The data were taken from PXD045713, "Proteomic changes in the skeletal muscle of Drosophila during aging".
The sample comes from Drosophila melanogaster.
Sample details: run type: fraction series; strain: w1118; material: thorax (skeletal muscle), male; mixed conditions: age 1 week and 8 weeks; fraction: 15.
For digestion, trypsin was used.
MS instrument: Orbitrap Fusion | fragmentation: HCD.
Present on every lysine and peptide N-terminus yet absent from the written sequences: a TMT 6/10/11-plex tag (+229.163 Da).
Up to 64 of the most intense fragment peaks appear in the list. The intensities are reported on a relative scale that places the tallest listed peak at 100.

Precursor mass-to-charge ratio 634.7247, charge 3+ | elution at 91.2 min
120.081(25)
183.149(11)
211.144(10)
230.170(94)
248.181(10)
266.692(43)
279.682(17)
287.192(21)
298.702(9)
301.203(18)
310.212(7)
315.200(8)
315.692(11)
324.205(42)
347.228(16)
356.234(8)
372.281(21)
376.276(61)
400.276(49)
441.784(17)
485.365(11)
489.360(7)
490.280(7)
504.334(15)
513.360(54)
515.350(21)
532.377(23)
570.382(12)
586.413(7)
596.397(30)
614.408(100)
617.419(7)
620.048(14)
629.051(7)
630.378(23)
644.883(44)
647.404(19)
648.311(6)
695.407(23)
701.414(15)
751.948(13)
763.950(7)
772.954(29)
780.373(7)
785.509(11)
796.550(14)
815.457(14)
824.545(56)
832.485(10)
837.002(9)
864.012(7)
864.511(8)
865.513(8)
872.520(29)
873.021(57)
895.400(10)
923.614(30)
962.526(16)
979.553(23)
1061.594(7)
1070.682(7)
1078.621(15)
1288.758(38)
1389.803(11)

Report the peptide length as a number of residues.
A total of 13 residues.

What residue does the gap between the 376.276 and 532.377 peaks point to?
Subtraction gives 156.101, which matches the residue mass of arginine (R) (156.101).

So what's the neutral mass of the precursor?
Mass (neutral) 1901.152 Da, computed as (m/z − 1.00728) × 3.

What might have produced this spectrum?
GLITPIVFNADRK (high, 99%)

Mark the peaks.
120.081 is Imm-F, 183.149 is int(PI-28), 211.144 is int(PI), 230.170 is cleaved tag, 266.692 is y2(2+), 287.192 is b1, 310.212 is int(PIV), 315.200 is y3-18(2+), 315.692 is y3-17(2+), 324.205 is y3(2+), 372.281 is a2, 376.276 is y1, 400.276 is b2, 485.365 is a3, 490.280 is y6(2+), 513.360 is b3, 515.350 is y2-17, 532.377 is y2, 586.413 is a4, 596.397 is b4-18, 614.408 is b4, 629.051 is p-17(3+), 630.378 is y3-17, 644.883 is y9(2+), 647.404 is y3, 695.407 is y10(2+), 701.414 is y4-17, 751.948 is y11(2+), 763.950 is b12(2+), 796.550 is a6, 815.457 is y5-17, 824.545 is b6, 832.485 is y5, 923.614 is b7, 962.526 is y6-17, 979.553 is y6, 1061.594 is y7-17, 1070.682 is b8, 1078.621 is y7, 1288.758 is y9, 1389.803 is y10

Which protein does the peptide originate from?
dihydrolipoyllysine-residue acetyltransferase (Dlat, Q9VM14), residues 384 to 396; it is shared, with other genes numbering 1.